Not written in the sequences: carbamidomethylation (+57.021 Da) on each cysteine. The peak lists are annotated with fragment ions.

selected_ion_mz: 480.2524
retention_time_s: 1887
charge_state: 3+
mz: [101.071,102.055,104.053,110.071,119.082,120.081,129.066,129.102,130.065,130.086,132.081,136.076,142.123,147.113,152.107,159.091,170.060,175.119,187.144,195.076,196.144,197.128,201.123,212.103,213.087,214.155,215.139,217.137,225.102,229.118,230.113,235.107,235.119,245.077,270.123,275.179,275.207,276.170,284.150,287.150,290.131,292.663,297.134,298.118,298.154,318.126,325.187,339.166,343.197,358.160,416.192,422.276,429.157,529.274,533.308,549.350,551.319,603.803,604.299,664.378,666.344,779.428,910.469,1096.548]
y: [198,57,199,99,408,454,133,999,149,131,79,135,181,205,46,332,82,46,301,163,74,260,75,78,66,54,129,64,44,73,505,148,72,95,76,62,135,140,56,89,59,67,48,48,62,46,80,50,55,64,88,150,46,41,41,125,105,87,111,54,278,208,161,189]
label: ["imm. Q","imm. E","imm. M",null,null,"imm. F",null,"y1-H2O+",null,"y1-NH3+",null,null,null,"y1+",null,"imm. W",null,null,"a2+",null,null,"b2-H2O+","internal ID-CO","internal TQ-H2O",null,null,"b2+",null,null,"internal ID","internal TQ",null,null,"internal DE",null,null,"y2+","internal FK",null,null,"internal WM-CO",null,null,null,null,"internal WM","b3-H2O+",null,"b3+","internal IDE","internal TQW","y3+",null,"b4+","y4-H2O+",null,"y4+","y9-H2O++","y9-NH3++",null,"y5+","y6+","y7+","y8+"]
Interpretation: ITQWMIDEFKK (99%)
Mods: none
Theoretical neutral mass: 1437.7326 Da
Precursor mass error: +1.9 ppm
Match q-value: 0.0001
Protein match: Chaperone protein DnaK (dnaK, C7GAI2)

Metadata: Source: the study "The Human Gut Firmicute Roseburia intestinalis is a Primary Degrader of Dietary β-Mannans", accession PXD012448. Sample source (organism): Roseburia intestinalis L1-82. Sample details: strain: L1-82; genome: PRJNA30005; medium: YCFA with 0.5% glucose; time: mid-exponential phase. Protease used: trypsin. Spectra were recorded on Q Exactive using HCD fragmentation.